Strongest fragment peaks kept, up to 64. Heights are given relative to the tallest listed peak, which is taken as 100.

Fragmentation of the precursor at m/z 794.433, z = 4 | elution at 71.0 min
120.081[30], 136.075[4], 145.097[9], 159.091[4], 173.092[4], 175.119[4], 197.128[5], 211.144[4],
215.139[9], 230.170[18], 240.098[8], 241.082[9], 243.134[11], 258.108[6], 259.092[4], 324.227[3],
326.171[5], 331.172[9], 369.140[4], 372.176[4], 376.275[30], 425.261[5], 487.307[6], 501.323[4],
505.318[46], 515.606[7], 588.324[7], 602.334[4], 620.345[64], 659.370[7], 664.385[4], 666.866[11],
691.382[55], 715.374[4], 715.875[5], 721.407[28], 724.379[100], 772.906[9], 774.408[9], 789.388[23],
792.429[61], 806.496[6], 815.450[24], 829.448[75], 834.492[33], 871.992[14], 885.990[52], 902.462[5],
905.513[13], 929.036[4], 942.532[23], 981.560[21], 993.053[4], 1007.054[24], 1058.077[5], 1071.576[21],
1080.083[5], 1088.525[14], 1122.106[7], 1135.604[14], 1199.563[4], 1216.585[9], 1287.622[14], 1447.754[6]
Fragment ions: 376.275 (y1 +K(tmt)); 505.318 (y2 +E); 620.345 (y3 +D); 691.382 (y4 +A); 792.429 (y5 +T); 905.513 (y6 +L); 331.172 (b3 +SSR); 789.388 (b7); 666.866 (b9^2 +WK(tmt)); 1447.754 (b10 +D); 724.379 (b10^2); 772.906 (b11^2 +P); 515.606 (b11^3); 829.448 (b12^2 +L); 885.990 (b13^2 +I); 942.532 (b14^2 +L); 1007.054 (b15^2 +E); 1071.576 (b16^2 +E); 1135.604 (b17^2 +Q); 487.307 (y2-H2O); 602.334 (y3-H2O); 715.374 (b10-H2O^2); 145.097 (internal TA-CO); 173.092 (internal TA); 197.128 (internal PV); 211.144 (internal PL); 215.139 (internal LT); 240.098 (internal EQ-H2O); 241.082 (internal EE-H2O); 243.134 (internal LE); 258.108 (internal EQ); 259.092 (internal EE); 324.227 (internal PLI); 326.171 (internal DPL); 372.176 (internal LEE); 659.370 (internal DWK(tmt)); 120.081 (immonium F); 159.091 (immonium W); 230.170 (whole tag); 715.875 (b10-H2O^2 isotope)
Leading candidate: SSRPVFDWK(tmt)DPLILEEQLTADEK(tmt)
Probability: 99%
Chemical formula: C138[13C]8H230N32[15N]2O44
Calculated mass: 3173.7014 Da
Intensity explained: 77%
Protein match: Glutaryl-CoA dehydrogenase, mitochondrial (Gcdh, Q60759)
Species: Mus musculus
Order taken from the database: S1-R3, P4-D7, W8-K9

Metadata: Sample origin: Mus musculus. The sample: strain: C57BL/6N; sex: male and female mixed in TMT set. Enzymatic digestion was performed using trypsin. The instrument in this experiment was Orbitrap Exploris 240; ions were fragmented by HCD.